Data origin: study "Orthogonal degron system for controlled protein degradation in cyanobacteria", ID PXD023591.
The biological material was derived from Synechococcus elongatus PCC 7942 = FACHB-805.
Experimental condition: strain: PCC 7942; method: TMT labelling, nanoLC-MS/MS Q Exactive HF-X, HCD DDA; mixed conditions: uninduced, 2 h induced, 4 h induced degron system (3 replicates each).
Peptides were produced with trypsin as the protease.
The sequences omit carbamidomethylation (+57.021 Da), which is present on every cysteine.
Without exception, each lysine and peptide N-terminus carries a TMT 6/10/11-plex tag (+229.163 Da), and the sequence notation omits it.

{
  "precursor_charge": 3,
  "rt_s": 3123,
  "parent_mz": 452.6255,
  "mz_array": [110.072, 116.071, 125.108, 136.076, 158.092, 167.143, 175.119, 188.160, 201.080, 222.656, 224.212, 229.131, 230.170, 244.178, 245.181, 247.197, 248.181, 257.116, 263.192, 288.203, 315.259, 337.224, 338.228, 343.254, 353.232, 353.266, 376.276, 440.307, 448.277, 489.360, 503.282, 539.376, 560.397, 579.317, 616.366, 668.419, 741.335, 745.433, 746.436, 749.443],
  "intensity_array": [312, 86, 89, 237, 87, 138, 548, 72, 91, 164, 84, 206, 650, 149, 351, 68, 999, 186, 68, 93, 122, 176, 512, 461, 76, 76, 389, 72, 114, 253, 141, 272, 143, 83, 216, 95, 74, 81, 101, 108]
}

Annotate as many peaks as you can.
376.276 (y1 +K); 489.360 (y2 +I); 245.181 (y2^2+); 560.397 (y3 +A); 343.254 (b1 +I); 440.307 (b2 +P); 539.376 (b3 +V); 668.419 (b4 +E); 315.259 (a1); 230.170 (cleaved tag)

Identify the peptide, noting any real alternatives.
* IPVEQAIK (high)

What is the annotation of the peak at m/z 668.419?
m/z 668.419 is due to b4, that is, the first 4 residues (IPVE), charge 1+.